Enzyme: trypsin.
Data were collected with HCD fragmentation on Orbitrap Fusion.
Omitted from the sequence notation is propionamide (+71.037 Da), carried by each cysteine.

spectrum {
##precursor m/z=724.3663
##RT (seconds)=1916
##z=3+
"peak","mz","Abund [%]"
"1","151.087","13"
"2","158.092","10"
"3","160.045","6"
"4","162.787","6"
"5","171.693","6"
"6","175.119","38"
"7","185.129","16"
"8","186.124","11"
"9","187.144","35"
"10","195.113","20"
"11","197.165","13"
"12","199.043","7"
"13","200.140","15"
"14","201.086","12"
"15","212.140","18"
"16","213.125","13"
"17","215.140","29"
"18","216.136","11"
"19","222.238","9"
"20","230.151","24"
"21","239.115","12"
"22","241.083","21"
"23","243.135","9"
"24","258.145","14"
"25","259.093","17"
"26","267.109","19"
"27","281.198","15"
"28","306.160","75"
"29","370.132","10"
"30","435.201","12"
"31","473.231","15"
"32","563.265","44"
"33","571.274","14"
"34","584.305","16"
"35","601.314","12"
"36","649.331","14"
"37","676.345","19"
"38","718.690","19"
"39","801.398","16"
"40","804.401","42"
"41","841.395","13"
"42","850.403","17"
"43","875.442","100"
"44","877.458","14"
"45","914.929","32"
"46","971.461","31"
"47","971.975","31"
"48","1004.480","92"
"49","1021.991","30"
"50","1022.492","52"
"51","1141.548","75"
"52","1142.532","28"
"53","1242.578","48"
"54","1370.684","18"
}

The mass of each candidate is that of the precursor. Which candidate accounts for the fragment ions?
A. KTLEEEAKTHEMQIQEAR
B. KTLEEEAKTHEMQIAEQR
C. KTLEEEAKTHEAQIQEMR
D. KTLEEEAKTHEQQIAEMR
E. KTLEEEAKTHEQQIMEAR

C, peptide KTLEEEAKTHEAQIQEMR.

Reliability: near certain, 99%
Annotation: 875.442 y7, 1004.480 y8, 306.160 y2, 1141.548 y9, 1022.492 y17^2+ M+1, 1242.578 y10, 563.265 y4, 804.401 y6, 175.119 y1, 187.144 int TL-CO, 914.929 y15^2+, 971.461 y16^2+, 1021.991 y17^2+, 215.140 int TL, 230.151 b2, 241.083 int EE-H2O, 267.109 int HE, 676.345 y5, 718.690 parent-NH3^3+, 212.140 b2-H2O, 1370.684 y11, 850.403 y14^2+, 259.093 int EE, 584.305 b10^2+, 801.398 b7, 200.140 int AK, 571.274 y9^2+, 213.125 b2-NH3, 841.395 y14-H2O^2+, 601.314 b5, 435.201 y3, 201.086 int EA, 239.115 int TH, 158.092 y1-NH3, 243.135 int LE